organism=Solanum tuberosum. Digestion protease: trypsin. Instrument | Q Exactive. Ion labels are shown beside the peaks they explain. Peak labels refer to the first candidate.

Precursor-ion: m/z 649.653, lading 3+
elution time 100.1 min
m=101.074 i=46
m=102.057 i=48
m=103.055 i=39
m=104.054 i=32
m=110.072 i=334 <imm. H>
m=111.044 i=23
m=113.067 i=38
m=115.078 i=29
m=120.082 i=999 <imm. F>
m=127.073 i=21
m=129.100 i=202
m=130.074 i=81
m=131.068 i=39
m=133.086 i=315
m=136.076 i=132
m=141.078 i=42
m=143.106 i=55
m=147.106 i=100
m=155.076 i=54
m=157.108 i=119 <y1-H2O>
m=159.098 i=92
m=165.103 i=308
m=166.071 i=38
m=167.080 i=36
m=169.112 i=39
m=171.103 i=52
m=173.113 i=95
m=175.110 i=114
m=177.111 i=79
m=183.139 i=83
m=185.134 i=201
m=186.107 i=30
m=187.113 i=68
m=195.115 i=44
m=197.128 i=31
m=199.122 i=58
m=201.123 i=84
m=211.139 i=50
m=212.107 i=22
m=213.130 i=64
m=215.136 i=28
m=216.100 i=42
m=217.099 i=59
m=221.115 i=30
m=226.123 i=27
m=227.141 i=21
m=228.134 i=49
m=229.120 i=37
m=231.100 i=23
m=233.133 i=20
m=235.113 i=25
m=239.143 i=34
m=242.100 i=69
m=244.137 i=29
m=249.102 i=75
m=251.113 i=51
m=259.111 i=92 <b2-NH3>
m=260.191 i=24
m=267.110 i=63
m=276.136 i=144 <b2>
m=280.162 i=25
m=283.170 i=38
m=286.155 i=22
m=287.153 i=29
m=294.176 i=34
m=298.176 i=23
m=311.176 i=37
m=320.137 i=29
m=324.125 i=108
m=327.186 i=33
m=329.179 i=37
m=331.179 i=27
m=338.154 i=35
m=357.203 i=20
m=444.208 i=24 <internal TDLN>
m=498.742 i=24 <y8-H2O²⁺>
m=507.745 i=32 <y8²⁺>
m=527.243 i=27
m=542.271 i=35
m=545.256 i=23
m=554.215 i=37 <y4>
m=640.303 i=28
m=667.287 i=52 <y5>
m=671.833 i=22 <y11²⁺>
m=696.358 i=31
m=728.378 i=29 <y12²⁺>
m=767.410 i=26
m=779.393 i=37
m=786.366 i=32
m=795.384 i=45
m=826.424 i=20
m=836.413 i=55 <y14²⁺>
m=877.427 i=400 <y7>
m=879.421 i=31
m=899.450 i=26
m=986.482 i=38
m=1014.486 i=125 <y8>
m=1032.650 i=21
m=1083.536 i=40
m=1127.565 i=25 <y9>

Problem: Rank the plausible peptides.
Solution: FQTDLNTLHPILTEC[Methylthio]R
Estimated confidence: 99%
Competing matches: none close

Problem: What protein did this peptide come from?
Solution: Xaa-Pro dipeptidase (KY290_032695, A0ABQ7UCV2), residues 171 to 186.